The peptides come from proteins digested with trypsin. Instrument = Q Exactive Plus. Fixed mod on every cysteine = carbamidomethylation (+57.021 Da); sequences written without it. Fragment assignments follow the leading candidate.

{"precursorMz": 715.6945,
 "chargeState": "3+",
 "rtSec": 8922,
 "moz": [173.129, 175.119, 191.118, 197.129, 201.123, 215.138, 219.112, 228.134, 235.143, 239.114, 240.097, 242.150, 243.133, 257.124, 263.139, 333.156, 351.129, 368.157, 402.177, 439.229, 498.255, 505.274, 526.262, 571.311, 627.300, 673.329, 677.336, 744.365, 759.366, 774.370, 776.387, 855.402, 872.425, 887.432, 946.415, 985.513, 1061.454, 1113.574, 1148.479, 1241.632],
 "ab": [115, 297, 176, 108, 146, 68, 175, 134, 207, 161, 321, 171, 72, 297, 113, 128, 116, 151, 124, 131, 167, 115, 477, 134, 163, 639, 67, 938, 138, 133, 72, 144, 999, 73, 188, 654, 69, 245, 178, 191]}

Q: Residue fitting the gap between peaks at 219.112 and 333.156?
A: The gap equals 114.044 and corresponds to asparagine (N), which has a residue mass of 114.043.

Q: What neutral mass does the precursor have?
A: 2144.062 Da, i.e. (m/z − 1.00728) × 3.

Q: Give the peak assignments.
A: 872.425 [y7] | 744.365 [y6] | 985.513 [y8] | 673.329 [y5] | 526.262 [y4] | 175.119 [y1] | 257.124 [internal QQ] | 1113.574 [y9] | 1241.632 [y10] | 191.118 [a2] | 219.112 [b2] | 242.150 [internal QL] | 201.123 [internal SL] | 855.402 [y7-17] | 759.366 [b8-17] | 228.134 [internal VQ] | 439.229 [y3] | 333.156 [b3] | 402.177 [b4-18] | 173.129 [internal SL-28] | 887.432 [b9-17] | 776.387 [b8]

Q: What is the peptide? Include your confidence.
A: {"FANSLSGVQQQLQAFSTYR": "99%"}

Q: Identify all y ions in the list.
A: y1, y3, y4, y5, y6, y7, y8, y9 and y10.

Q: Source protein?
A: Spectrin beta chain, erythrocytic (Sptb, P15508), residues 330 to 348.

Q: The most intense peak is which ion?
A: The identity of the m/z 872.425 peak is y7: the last 7 residues (QAFSTYR), charge 1+.

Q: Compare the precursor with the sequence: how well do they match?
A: Calc. m/z 715.6956, error -1.6 ppm.